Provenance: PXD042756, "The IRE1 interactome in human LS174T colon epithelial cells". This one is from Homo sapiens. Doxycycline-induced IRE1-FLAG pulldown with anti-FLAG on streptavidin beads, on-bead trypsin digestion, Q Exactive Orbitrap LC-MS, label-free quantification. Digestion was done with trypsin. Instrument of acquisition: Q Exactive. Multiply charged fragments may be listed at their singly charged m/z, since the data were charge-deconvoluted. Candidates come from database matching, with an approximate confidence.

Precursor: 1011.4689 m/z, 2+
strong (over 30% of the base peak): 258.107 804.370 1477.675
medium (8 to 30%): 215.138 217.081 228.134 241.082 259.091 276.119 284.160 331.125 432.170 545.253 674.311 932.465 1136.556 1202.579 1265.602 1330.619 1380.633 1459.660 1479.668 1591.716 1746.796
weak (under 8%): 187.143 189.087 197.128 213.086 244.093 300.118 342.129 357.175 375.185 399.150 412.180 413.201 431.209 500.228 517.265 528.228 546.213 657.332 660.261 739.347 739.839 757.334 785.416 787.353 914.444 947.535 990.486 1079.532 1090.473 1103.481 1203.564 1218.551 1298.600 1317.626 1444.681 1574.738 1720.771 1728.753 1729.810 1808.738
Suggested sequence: ITSENPDEGFKPSSGTVQE
Estimated probability: 99%
Runners-up: -
Mods: none; Elemental formula: C85H132N22O35; Theoretical neutral mass: 2020.9225 Da; Error: +0.3 ppm; Explained intensity: 82%; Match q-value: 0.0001; Peptide ends: one end was not made by the enzyme; Residues the ladder does not order: I1-T2, P12-T16, Q18-E19
Peak annotations:
m/z 1477.68: y14
m/z 804.37: y8
m/z 258.11: y2-H2O
m/z 259.09: y2-NH3
m/z 932.47: y9
m/z 1136.56: y11
m/z 276.12: y2
m/z 1746.80: b17
m/z 331.13: SEN internal
m/z 1591.72: y15
m/z 545.25: b5
m/z 1459.66: y14-H2O
m/z 1380.63: y13
m/z 215.14: b2
m/z 284.16: b3-H2O
m/z 1265.60: y12
m/z 228.13: VQ internal
m/z 674.31: PDEGFK internal
m/z 432.17: TSEN internal
m/z 217.08: SE internal
m/z 528.23: b5-NH3
m/z 187.14: a2
m/z 213.09: PD internal
m/z 342.13: PDE internal
m/z 431.21: b4
m/z 1079.53: y10
m/z 1090.47: b10
m/z 787.35: y8-NH3
m/z 739.35: y14(2+)
m/z 197.13: b2-H2O
m/z 914.44: y9-H2O
m/z 413.20: b4-H2O
m/z 1729.81: b17-NH3
m/z 375.19: y3
m/z 1218.55: b11
m/z 1720.77: y16
m/z 399.15: PDEG internal
m/z 757.33: b7
m/z 189.09: TS internal
m/z 1298.60: b12-NH3
m/z 244.09: EN internal
m/z 357.18: y3-H2O